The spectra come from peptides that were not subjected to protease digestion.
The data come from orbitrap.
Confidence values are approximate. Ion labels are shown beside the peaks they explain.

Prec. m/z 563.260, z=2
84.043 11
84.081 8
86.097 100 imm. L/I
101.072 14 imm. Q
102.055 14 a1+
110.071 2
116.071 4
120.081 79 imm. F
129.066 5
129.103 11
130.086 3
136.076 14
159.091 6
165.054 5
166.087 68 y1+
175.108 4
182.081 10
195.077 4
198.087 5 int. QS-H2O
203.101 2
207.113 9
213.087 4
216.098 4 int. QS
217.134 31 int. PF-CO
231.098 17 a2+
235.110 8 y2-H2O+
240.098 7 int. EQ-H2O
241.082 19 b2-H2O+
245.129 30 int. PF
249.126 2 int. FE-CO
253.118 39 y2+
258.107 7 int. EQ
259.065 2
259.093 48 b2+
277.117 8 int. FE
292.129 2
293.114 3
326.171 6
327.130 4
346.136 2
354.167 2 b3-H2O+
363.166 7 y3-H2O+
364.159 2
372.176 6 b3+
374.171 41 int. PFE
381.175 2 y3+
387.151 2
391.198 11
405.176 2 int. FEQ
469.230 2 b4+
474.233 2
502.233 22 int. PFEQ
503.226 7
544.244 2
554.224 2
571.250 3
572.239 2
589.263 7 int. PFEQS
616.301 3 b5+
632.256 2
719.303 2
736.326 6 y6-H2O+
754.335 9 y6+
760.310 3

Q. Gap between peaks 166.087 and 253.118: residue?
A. With a residue mass of 87.032, serine (S) matches the gap of 87.031.

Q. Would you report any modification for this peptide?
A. No reportable modification.

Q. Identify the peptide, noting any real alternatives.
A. EEIPFEQSF [0.99]

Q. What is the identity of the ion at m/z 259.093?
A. The annotation at m/z 259.093 is b2+, which stands for the first 2 residues (EE), charge 1+.